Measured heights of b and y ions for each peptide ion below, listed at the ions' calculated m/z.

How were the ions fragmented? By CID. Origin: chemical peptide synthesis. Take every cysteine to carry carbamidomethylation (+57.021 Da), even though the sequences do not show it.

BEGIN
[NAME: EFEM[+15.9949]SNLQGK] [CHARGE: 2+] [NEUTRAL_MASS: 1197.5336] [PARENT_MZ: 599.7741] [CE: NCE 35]
204.134[888] = y2;277.118[278] = b2;332.193[611] = y3;397.197[139] = y7(2+);406.161[55] = b3;445.277[444] = y4;461.719[527] = y8(2+);535.253[916] = y9(2+);
553.196[55] = b4;559.320[749] = y5;646.352[999] = y6;754.271[28] = b6;793.387[500] = y7;867.355[111] = b7;922.430[527] = y8;995.414[222] = b8;
1052.435[28] = b9
END

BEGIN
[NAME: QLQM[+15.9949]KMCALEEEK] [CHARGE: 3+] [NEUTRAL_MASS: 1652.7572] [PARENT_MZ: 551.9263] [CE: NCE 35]
242.150[64] = b2;276.155[419] = y2;324.166[97] = y5(2+);370.208[64] = b3;388.693[226] = b6(2+);405.198[129] = y3;439.700[64] = y7(2+);504.227[64] = b8(2+);
505.220[97] = y8(2+);517.244[64] = b4;534.241[709] = y4;560.769[64] = b9(2+);625.291[32] = b10(2+);642.785[677] = y10(2+);647.325[999] = y5;689.812[129] = b11(2+);
706.815[838] = y11(2+);718.362[322] = y6;754.333[97] = b12(2+);763.357[97] = y12(2+);878.392[193] = y7
END

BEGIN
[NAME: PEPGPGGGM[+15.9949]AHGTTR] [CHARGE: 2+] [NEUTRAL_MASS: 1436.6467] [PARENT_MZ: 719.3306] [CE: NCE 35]
529.246[40] = y11(2+);557.757[10] = y12(2+);606.283[999] = y13(2+);670.804[10] = y14(2+);1057.484[10] = y11;1211.559[20] = y13
END